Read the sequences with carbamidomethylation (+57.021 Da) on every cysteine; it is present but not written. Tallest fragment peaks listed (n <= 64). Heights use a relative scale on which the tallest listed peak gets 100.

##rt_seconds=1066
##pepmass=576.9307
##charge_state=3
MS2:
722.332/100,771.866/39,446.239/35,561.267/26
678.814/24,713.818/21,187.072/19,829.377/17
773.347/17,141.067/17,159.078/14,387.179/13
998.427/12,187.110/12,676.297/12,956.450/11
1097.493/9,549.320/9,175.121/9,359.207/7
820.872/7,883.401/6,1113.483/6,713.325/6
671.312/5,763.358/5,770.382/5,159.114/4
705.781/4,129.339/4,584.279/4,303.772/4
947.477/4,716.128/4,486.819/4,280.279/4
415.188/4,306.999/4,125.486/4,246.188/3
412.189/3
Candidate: ADVSSRPENPDDSPSR (secure, 99%)
Intensity explained: 81%; Cleavages seen: 11 of 15; Protein match: Arginine-glutamic acid dipeptide repeats protein (LOC113502148, A0A7E5WF69); Organism: Trichoplusia ni
Peak identities:
722.332: y_13²⁺
771.866: y_14²⁺
446.239: y_4
561.267: y_5
678.814: y_12²⁺
713.818: y_13-NH3²⁺
187.072: b_2
829.377: y_15²⁺
773.347: y_7
159.078: a_2
387.179: y_7²⁺
998.427: y_9-H2O
187.110: internal VS
676.297: y_6
956.450: b_9
175.121: y_1
359.207: y_3
820.872: y_15-NH3²⁺
1113.483: y_10
713.325: y_13-H2O²⁺
763.358: y_14-NH3²⁺
159.114: internal VS-CO

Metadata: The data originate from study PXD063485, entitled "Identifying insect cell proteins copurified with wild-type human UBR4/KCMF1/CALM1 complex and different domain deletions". The sample was sourced from Trichoplusia ni. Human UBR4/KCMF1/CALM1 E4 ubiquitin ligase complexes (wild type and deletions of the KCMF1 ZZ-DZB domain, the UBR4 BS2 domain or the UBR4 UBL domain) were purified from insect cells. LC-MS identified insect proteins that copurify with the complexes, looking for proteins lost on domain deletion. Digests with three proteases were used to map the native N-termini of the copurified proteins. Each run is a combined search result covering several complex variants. Recorded for this sample: strain: High Five cells; material: purified recombinant human UBR4/KCMF1/CALM1 complex with copurified insect proteins; extract: HisTrap affinity and size-exclusion purification. Proteins were proteolysed with trypsin. Which instrument and fragmentation? Orbitrap Exploris 480 and HCD.